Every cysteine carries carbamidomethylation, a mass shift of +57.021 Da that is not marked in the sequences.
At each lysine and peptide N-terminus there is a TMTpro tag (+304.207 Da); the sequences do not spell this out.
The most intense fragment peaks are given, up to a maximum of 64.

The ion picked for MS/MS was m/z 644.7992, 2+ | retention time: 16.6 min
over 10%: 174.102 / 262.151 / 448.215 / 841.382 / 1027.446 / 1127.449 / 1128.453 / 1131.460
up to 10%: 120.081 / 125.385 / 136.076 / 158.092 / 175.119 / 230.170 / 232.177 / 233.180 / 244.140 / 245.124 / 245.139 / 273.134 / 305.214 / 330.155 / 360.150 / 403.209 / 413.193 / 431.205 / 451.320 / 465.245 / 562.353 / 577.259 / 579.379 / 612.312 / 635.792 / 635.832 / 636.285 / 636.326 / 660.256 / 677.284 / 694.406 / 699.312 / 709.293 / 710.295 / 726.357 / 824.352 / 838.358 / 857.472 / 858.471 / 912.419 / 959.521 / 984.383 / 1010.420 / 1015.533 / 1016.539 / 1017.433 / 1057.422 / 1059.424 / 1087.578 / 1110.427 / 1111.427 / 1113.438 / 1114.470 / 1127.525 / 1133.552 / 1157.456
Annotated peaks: 175.119 = y1 +R; 262.151 = y2 +S; 448.215 = y4 +AD; 677.284 = y6 +ND; 824.352 = y7 +F; 465.245 = b1 +C; 612.312 = b2 +F; 726.357 = b3 +N; 841.382 = b4 +D; 912.419 = b5 +A; 1027.446 = b6 +D; 1114.470 = b7 +S; 158.092 = y1-NH3; 244.140 = y2-H2O; 245.124 = y2-NH3; 360.150 = y3-NH3; 660.256 = y6-NH3; 1010.420 = b6-NH3; 635.792 = precursor-H2O++; 636.285 = precursor-NH3++; 120.081 = immonium F; 305.214 = cleaved tag
Likeliest peptide: CFNDADSR
Assignment confidence: very strong, 99%
Molecular formula: C46[13C]7H82N14[15N]2O19S; Calculated monoisotopic mass: 1287.5838 Da; Intensity explained: 49%; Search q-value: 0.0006; From protein: Protein VAC14 homolog (Vac14, Q80WQ2); Protein's organism: Mus musculus; Precursor neutral mass: 1287.584 Da

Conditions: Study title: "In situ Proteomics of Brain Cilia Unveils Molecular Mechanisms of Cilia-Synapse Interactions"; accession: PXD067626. Source species: Mus musculus. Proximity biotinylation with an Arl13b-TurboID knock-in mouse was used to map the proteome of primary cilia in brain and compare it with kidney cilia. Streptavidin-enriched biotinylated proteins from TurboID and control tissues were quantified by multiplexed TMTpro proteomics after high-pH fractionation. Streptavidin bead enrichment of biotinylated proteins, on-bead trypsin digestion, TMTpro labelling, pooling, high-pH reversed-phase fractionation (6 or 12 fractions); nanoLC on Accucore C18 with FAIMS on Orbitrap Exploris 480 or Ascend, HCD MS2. Sample details: extract: streptavidin-enriched biotinylated proteins; fraction: fraction 2. The protein sample was treated with trypsin for digestion. The fragments were produced by HCD.